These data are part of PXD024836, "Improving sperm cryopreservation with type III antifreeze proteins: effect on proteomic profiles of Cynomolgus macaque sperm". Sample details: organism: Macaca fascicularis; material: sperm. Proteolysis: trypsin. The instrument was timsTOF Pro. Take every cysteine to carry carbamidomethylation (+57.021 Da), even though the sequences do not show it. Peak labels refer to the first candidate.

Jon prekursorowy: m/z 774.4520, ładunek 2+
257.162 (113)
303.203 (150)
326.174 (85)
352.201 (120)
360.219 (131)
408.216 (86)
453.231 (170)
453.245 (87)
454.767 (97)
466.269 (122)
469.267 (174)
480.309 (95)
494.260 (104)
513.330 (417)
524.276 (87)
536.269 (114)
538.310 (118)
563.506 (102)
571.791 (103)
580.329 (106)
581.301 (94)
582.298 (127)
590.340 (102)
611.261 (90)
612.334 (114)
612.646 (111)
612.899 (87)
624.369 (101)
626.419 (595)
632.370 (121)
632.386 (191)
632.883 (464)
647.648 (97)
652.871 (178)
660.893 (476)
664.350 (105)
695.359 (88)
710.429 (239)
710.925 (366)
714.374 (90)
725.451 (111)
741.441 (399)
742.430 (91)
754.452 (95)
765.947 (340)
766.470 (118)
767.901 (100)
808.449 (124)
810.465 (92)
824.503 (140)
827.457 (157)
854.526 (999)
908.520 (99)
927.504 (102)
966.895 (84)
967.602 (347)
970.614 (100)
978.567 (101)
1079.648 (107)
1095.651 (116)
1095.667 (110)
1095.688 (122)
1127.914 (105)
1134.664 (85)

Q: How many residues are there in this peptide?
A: 16 residues.

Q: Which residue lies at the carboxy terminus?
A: That is lysine (K).

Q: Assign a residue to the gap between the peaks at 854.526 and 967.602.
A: The residue matching the gap of 113.076 is leucine or isoleucine (L/I), residue mass 113.084.

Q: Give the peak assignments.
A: 303.203 -> y3, 513.330 -> y5, 626.419 -> y6, 741.441 -> y7, 854.526 -> y8, 967.602 -> y9, 1095.667 -> y10, 632.386 -> y12^2+, 660.893 -> y13^2+, 710.429 -> y14^2+, 453.245 -> b6, 581.301 -> b7, 765.947 -> parent-NH3^2+, 710.925 -> y14^2+ isotope

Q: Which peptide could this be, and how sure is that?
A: {"AGVGPAQLLDLPLGVK": "almost certain, 99%"}

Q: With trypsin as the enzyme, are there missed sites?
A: None present.

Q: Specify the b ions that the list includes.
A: b6 and b7.

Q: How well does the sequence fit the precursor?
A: m/z calculated: 774.4614. Resulting error: -12.2 ppm.